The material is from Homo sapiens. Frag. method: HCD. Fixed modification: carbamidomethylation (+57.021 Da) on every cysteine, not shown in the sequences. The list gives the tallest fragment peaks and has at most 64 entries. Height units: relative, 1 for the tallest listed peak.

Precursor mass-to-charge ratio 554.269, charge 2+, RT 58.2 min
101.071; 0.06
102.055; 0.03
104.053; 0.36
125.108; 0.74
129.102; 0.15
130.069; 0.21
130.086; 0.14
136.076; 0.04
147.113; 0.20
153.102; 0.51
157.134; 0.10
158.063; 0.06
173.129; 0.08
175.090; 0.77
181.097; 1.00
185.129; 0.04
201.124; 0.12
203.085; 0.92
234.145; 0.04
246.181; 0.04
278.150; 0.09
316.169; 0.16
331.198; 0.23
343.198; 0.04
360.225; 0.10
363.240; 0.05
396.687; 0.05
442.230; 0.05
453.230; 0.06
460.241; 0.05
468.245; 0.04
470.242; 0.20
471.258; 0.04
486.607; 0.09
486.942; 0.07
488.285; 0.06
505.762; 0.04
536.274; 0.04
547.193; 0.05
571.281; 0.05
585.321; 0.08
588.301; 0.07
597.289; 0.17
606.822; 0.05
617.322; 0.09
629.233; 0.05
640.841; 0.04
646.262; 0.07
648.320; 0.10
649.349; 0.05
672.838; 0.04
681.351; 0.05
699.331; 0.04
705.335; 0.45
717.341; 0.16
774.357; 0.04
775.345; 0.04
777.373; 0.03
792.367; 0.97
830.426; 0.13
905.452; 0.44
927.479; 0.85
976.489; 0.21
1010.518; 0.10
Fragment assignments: 101.071 [imm Q] | 104.053 [imm M] | 129.102 [y1-H2O] | 130.086 [y1-NH3] | 147.113 [y1] | 157.134 [int(AL-CO)] | 173.129 [int(LS-CO)] | 175.090 [a2] | 185.129 [int(AL)] | 201.124 [int(LS)] | 203.085 [b2] | 246.181 [y2] | 316.169 [b3] | 343.198 [y3-NH3] | 360.225 [y3] | 396.687 [y7++] | 453.230 [y8++] | 471.258 [y4-NH3] | 488.285 [y4] | 648.320 [y5] | 705.335 [y6] | 774.357 [y7-H2O] | 775.345 [y7-NH3] | 792.367 [y7] | 905.452 [y8] | 976.489 [y9]
Best candidate: MALSGCQNVK - 99%
Modifications: only the fixed ones; Elemental formula: C44H78N14O15S2; Monoisotopic mass: 1106.5213 Da; Bond coverage: 9 of 9; Source protein: 2-Hydroxyacid oxidase 1 (HAO1, Q9UJM8); Position in protein: 344-353; Organism: Homo sapiens; Precursor neutral mass: 1106.523 Da; Order taken from the database: none